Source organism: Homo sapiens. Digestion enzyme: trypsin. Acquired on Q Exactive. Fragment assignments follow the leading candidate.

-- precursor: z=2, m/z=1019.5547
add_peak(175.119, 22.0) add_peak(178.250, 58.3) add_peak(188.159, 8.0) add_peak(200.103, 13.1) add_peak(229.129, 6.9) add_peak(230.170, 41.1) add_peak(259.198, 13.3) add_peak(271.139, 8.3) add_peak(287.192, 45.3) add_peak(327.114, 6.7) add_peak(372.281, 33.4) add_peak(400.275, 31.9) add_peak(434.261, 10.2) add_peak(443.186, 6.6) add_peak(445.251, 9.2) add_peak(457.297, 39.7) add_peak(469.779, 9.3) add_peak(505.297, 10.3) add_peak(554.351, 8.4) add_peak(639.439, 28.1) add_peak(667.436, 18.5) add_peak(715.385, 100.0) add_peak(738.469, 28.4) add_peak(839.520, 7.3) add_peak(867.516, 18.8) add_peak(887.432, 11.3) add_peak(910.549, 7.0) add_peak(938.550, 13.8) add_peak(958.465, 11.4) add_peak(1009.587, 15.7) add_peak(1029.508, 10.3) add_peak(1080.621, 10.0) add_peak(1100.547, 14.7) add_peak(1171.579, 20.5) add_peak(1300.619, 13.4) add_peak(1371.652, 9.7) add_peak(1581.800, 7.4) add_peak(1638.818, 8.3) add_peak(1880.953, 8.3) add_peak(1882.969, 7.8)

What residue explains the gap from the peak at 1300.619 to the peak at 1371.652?
The distance between the peaks is 71.033, which fits the residue mass of alanine (A), 71.037.

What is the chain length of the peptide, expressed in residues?
Its length is 22 residues.

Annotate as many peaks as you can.
mz,ion
175.119,y1 +R
445.251,y5
715.385,y9
887.432,y11 +GD
958.465,y12 +A
1029.508,y13 +A
1100.547,y14 +A
1171.579,y15 +A
1300.619,y16 +E
1371.652,y17 +A
1581.800,y19 +PL
1638.818,y20 +G
287.192,b1 +[+229.1629]-G
400.275,b2 +L
457.297,b3 +G
554.351,b4 +P
667.436,b5 +L
738.469,b6 +A
867.516,b7 +E
938.550,b8 +A
1009.587,b9 +A
1080.621,b10 +A
229.129,y2-NH3
259.198,a1
372.281,a2
639.439,a5
839.520,a7
910.549,a8
200.103,int. AAG
271.139,int. AAAG
230.170,intact tag

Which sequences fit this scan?
[+229.1629]-GLGPLAEAAAAGDGAAAAGAAR - 90%

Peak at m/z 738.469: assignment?
The signal at m/z 738.469 is annotated b6: the first 6 residues (GLGPLA), charge 1+.

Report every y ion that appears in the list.
y1, y5, y9, y11, y12, y13, y14, y15, y16, y17, y19 and y20.

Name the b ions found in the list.
b1, b2, b3, b4, b5, b6, b7, b8, b9 and b10.